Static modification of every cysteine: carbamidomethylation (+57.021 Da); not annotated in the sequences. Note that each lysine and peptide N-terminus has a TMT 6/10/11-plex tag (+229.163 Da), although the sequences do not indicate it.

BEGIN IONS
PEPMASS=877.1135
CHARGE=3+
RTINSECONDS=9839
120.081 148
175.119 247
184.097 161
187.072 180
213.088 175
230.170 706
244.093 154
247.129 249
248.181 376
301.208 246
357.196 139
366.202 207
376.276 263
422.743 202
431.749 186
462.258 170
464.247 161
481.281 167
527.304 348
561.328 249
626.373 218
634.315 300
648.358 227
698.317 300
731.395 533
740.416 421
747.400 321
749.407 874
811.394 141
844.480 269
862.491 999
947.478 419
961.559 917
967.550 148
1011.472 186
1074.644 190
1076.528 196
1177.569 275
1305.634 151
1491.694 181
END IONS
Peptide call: MTVSTLVLGEGATEAEISM(ox)TSTR (prob. 0.99)
PTMs: oxidation on M19
Formula: C106[13C]4H190N27[15N]O41S2
Explained intensity: 70%
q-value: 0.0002
Protein: Protein AMBP (AMBP, P02760)
Protein's organism: Homo sapiens
Neutral mass: 2628.319 Da
Order not shown by the fragments: M1-T2, G9-E14, A15-E16, S18-M19, T20-T22
Fragment assignments: 862.491: b6+, 961.559: b7+, 749.407: b5+, 230.170: whole tag, 731.395: b5-H2O+, 947.478: y9-CH4SO+, 747.400: y7-CH4SO+, 634.315: y6-CH4SO+, 698.317: y6+, 1177.569: y11-CH4SO+, 844.480: b6-H2O+, 561.328: b3+, 175.119: y1+, 648.358: b4+, 1076.528: y10-CH4SO+, 1074.644: b8+, 1011.472: y9+, 1491.694: y15-CH4SO+, 187.072: GE internal, 462.258: b2+, 464.247: y4+, 244.093: GEG internal, 1305.634: y13-CH4SO+, 811.394: y7+

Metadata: Sampled organism(s): Homo sapiens. Sample conditions: material: lung tissue; clinical group: never-smoker lung adenocarcinoma without EGFR or ALK alteration; extract: tryptic peptides, high-pH reversed-phase fraction, global proteome; fraction: 19. Proteolysis: trypsin. Recorded with HCD fragmentation (instrument: Q Exactive).